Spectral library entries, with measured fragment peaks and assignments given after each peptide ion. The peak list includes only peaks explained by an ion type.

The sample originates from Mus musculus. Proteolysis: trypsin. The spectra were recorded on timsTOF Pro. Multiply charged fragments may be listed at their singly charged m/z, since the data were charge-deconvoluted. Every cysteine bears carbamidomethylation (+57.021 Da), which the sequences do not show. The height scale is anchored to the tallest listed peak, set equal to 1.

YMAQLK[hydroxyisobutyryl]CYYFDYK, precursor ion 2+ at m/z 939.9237
1878.843/1.00[parent] 1584.735/0.16[y11] 1058.428/0.10[y7] 735.336/0.07[y5] 1385.649/0.06[y9] 607.286/0.06[b5]
1513.699/0.05[y10] 821.423/0.05[b6] 1272.563/0.05[y8] 898.399/0.04[y6] 572.269/0.03[y4] 267.114/0.03[a2]
494.205/0.03[b4] 366.145/0.02[b3] 295.106/0.02[b2] 579.291/0.02[a5] 981.442/0.02[b7] 425.202/0.02[y3]
1144.518/0.02[b8] 1715.762/0.01[y12] 748.343/0.01[y10-H2O 2+] 310.174/0.01[y2]
ID confidence: fairly confident

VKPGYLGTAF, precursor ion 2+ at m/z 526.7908
825.412/1.00[y8] 887.496/0.43[b9] 1052.575/0.42[parent] 816.458/0.25[b8] 798.445/0.08[b8-H2O] 953.507/0.06[y9]
807.403/0.06[y8-H2O] 869.485/0.06[b9-H2O] 658.389/0.05[b6] 715.411/0.04[b7] 859.503/0.04[a9] 630.394/0.04[a6]
589.296/0.03[int(PGYLGT)] 228.170/0.03[b2] 488.251/0.02[int(PGYLG)] 431.228/0.02[int(PGYL)] 788.469/0.02[a8] 545.304/0.02[b5]
237.123/0.01[y2] 318.145/0.01[int(PGY)]
ID confidence: confident

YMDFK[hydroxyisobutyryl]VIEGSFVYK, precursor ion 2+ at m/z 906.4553
1811.895/1.00[parent] 1041.561/0.26[y9] 942.494/0.24[y8] 829.407/0.21[y7] 700.365/0.17[y6] 870.406/0.14[b6]
771.336/0.13[b5] 983.490/0.08[b7] 1255.697/0.07[y10] 743.343/0.06[b12-NH3 2+] 557.204/0.05[b4] 410.138/0.05[b3]
310.175/0.04[y2] 529.215/0.04[a4] 1112.536/0.04[b8] 267.114/0.04[a2] 1517.794/0.03[y12] 701.889/0.03[y11 2+]
477.234/0.03[int(DFK[hydroxyisobutyryl])] 556.318/0.02[y4] 608.273/0.02[int(MDFK[hydroxyisobutyryl])] 852.393/0.02[b6-H2O]
ID confidence: fairly confident